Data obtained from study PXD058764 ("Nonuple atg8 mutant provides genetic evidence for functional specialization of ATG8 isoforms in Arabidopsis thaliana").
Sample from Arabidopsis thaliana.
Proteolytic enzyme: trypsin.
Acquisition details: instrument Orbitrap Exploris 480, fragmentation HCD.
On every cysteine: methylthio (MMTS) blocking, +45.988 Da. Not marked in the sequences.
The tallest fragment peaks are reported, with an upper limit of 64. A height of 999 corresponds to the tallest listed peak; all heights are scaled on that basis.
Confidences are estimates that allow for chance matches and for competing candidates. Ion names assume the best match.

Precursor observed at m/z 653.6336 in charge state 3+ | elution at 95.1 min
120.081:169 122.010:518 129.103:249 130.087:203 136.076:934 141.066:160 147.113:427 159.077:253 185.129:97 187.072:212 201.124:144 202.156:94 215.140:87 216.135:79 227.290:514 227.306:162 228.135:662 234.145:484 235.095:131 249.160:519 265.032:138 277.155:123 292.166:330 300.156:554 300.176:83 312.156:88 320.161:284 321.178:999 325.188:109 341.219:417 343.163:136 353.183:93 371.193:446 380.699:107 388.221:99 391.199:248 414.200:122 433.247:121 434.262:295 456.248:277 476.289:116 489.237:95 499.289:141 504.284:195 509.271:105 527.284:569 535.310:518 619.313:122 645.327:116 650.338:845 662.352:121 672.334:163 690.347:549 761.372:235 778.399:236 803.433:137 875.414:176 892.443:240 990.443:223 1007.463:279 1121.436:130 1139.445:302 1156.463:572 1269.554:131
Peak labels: y1 (147.11); y2 (234.15); y3 (321.18); y4 (434.26); y5 (535.31); y6 (650.34); y7 (778.40); y8 (892.44); y9 (1007.46); y10 (1156.46); y11 (1269.55); b2 (187.07); b3 (300.16); b4 (371.19); b5 (527.28); b6 (690.35); b7 (803.43); y1-H2O (129.10); y1-NH3 (130.09); y2-H2O (216.14); y7-NH3 (761.37); y7-H2O++ (380.70); y8-NH3 (875.41); y9-NH3 (990.44); y10-NH3 (1139.45); b4-H2O (353.18); b5-H2O (509.27); b6-H2O (672.33); a2 (159.08); a5 (499.29); a6 (662.35); int LA (185.13); int IS (201.12); int TI (215.14); int AK[Formyl] (228.14); int YI-CO (249.16); int CD (265.03); int YI (277.16); int K[Formyl]Y-CO (292.17); int K[Formyl]Y (320.16); int LAK[Formyl] (341.22); int AK[Formyl]Y (391.20); int K[Formyl]YI (433.25); int DLAK[Formyl] (456.25); int LAK[Formyl]Y (504.28); immonium Y (136.08)
Sequence: ADLAK[Formyl]YICDNQDTISSK [90%]
PTMs: formylation on K5 | Calculated monoisotopic mass: 1957.8761 Da | Precursor mass error: +1.4 ppm | Explained intensity: 83% | Backbone bonds with an ion: 15 of 16 | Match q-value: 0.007 | Protein match: Albumin (ALB, P02769)